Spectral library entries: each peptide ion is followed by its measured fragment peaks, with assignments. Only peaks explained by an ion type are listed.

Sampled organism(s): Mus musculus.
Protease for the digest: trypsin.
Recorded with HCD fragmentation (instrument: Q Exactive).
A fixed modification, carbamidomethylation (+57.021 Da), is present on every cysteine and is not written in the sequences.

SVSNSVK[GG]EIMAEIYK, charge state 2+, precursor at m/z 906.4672
1424.740 [21][y11] 1238.653 [100][y9] 996.512 [91][y8] 867.464 [52][y7] 813.424 [23][y13++] 754.375 [29][y6] 623.337 [59][y5] 619.822 [19][y9++] 457.204 [20][b5-H2O] 310.177 [83][y2]
289.114 [23][internal SNS] 271.105 [16][internal SNS-H2O] 202.083 [23][internal SN] 187.108 [27][b2] 159.113 [84][a2] 147.113 [24][y1] 136.076 [21][imm. Y] 129.102 [32][y1-H2O]
P(correct): 0.99

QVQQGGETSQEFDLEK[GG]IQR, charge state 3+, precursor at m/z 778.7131
1607.806 [7][y12] 1506.747 [22][y11] 1419.718 [24][y10] 1291.663 [62][y9] 1162.620 [100][y8] 1154.505 [9][b11-H2O] 1045.491 [29][y17-NH3++] 1045.001 [17][y17-H2O++] 1025.462 [8][b10-H2O] 1015.550 [94][y7]
989.961 [7][y16++] 981.472 [29][y16-NH3++] 980.967 [9][y16-H2O++] 925.941 [26][y15++] 900.522 [69][y6] 897.413 [23][b9-H2O] 828.375 [7][b8] 810.371 [21][b8-H2O] 804.400 [9][y12++] 787.440 [86][y5]
753.877 [18][y11++] 727.340 [22][b7] 709.325 [18][b7-H2O] 658.396 [72][y4] 637.327 [6][y9-H2O++] 524.245 [8][b5-NH3] 508.280 [6][y7++] 484.251 [7][b4] 467.222 [17][b4-NH3] 466.239 [7][b4-H2O]
416.259 [59][y3] 356.191 [25][b3] 345.139 [26][internal SQE] 339.163 [51][b3-NH3] 338.181 [20][b3-H2O] 303.177 [59][y2] 263.102 [6][internal FD] 258.106 [14][internal QE] 257.123 [16][internal QQ] 244.093 [8][internal GGE]
240.097 [22][internal QE-H2O] 228.134 [42][b2] 216.097 [18][internal SQ] 211.107 [29][b2-NH3] 210.123 [8][b2-H2O] 200.139 [71][a2] 198.087 [5][internal SQ-H2O] 187.070 [5][internal GE] 175.118 [47][y1]
P(correct): 0.99